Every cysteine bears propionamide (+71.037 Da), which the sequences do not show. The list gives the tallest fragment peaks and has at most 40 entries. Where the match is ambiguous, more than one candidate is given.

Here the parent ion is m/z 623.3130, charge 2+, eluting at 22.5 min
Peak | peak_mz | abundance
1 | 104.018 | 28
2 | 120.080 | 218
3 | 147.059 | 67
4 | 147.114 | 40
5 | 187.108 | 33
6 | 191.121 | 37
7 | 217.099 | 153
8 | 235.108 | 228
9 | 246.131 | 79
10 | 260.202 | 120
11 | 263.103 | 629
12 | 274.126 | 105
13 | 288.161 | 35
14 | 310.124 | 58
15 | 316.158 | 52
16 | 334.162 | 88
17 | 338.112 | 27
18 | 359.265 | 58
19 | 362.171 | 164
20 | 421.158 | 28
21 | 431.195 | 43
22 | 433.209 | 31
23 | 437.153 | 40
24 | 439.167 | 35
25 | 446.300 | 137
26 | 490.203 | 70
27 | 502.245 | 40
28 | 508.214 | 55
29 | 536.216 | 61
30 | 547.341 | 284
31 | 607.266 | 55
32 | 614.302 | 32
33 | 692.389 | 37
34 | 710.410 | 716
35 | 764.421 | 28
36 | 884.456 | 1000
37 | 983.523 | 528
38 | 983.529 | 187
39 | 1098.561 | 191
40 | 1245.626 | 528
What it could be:
1. FDVCYTSVLK [0.99]
Monoisotopic mass: 1244.6111 Da
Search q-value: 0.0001
Protein: Phosphoglycerate mutase (pgam2, A0A8P4GI10)
Neutral mass: 1244.611 Da
Order not shown by the fragments: none
Peak identities: 884.456 -> y7; 710.410 -> y6; 263.103 -> b2; 1245.626 -> precursor; 983.523 -> y8; 547.341 -> y5; 235.108 -> a2; 120.080 -> imm F; 1098.561 -> y9; 362.171 -> b3; 446.300 -> y4; 260.202 -> y2; 536.216 -> b4; 359.265 -> y3; 147.114 -> y1; 692.389 -> y6-H2O; 439.167 -> internal CYT; 187.108 -> internal SV; 614.302 -> precursor-H2O++; 421.158 -> internal CYT-H2O

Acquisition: Origin (species): Dicentrarchus labrax. Sample conditions: run type: pooled QC. The digest was prepared with trypsin. MS used: TripleTOF 5600.